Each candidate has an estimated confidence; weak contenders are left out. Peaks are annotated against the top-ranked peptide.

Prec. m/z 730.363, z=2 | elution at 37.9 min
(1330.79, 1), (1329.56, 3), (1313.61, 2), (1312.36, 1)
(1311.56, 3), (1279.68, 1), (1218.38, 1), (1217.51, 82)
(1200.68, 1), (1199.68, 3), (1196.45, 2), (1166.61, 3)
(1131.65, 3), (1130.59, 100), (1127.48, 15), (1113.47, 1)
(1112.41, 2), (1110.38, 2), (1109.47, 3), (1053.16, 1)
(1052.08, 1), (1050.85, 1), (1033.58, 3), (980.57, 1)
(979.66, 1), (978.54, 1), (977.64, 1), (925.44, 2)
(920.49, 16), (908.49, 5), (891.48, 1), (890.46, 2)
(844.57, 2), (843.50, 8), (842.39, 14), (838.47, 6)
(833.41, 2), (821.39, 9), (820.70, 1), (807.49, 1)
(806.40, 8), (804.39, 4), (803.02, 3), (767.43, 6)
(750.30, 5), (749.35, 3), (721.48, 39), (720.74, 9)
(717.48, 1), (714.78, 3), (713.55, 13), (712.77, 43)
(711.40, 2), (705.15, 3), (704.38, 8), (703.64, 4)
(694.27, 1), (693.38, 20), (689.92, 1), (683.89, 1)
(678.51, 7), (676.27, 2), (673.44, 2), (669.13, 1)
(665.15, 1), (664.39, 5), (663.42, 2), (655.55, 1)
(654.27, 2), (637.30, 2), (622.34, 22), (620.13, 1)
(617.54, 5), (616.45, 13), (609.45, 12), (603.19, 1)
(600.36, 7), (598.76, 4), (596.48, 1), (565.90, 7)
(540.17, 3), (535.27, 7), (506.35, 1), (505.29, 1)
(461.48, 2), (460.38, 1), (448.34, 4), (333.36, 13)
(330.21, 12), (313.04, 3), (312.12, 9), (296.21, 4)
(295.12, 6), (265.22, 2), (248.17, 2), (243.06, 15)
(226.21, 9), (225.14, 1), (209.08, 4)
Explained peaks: 226.21 = b2-17; 243.06 = b2; 312.12 = b3-18; 330.21 = b3; 333.36 = y2; 448.34 = y3; 535.27 = y4; 540.17 = b5; 565.90 = y10^2; 600.36 = y11-18^2; 609.45 = y11^2; 622.34 = y5; 654.27 = b6; 664.39 = y12-18^2; 673.44 = y12^2; 693.38 = y6; 694.27 = y6 iso1; 721.48 = precursor-18^2; 749.35 = b7-18; 750.30 = b7-17; 767.43 = b7; 806.40 = y7; 807.49 = y7 iso1; 821.39 = b8-17; 838.47 = b8; 908.49 = b9-17; 920.49 = y8; 1033.58 = y9; 1109.47 = b11-18; 1110.38 = b11-18 iso1; 1127.48 = b11; 1130.59 = y10; 1131.65 = y10 iso1; 1199.68 = y11-18; 1217.51 = y11; 1218.38 = y11 iso1; 1313.61 = b12
Shortlist:
1. NQSPINLASSDWK (prob. 0.99)
Elemental formula: C63H98N18O22; Theoretical neutral mass: 1458.7103 Da; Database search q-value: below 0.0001; Measured neutral mass: 1458.711 Da

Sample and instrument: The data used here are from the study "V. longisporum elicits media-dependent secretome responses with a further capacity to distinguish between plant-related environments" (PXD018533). Organism(s): Verticillium longisporum. Sample conditions: strain: Vl43; material: culture supernatant (exoproteome); medium: simulated xylem medium; time: 4 days in test medium after 4 days pre-culture. Peptides were produced with trypsin as the protease. Spectra were acquired by CID fragmentation; the instrument was LTQ Orbitrap Velos. Fragment m/z values are accurate only to about 0.5.